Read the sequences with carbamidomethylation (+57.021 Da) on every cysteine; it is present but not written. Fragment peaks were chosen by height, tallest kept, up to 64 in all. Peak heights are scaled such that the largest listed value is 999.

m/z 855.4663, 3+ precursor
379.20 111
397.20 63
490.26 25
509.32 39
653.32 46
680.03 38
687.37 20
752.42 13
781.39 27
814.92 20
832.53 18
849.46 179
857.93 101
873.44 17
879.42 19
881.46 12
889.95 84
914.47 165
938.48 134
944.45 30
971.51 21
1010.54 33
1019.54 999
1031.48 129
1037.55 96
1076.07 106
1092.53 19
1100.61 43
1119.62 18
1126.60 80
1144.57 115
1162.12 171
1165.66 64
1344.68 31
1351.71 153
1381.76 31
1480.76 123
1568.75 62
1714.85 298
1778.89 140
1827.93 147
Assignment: QLATLPILSFEGEKVGETYLDLK (very strong, 99%)
Modified residues: none
Calculated mass: 2563.3785 Da
Precursor mass error: -0.6 ppm
Share of listed intensity explained: 76%
Termini: one end was not made by the enzyme
Stretches of unproven order: Q1-L2, P6-I7, S9-F10, G12-E13, T18-K23
Labelled peaks:
687.37 int(PILSFE)
752.42 y6
832.53 b8-H2O
849.46 precursor-H2O+++
857.93 y15++
881.46 y7
914.47 y16++
938.48 y8
1010.54 y18-H2O++
1019.54 y18++
1037.55 y9
1076.07 y19++
1126.60 y20++
1144.57 b21-NH3++
1162.12 y21++
1165.66 y10
1351.71 y12
1381.76 b13-H2O
1480.76 y13
1714.85 y15
1827.93 y16

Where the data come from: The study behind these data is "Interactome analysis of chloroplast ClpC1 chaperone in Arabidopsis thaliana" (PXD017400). The sample derives from Arabidopsis thaliana. The digestion used trypsin. The peptides were measured on Q Exactive.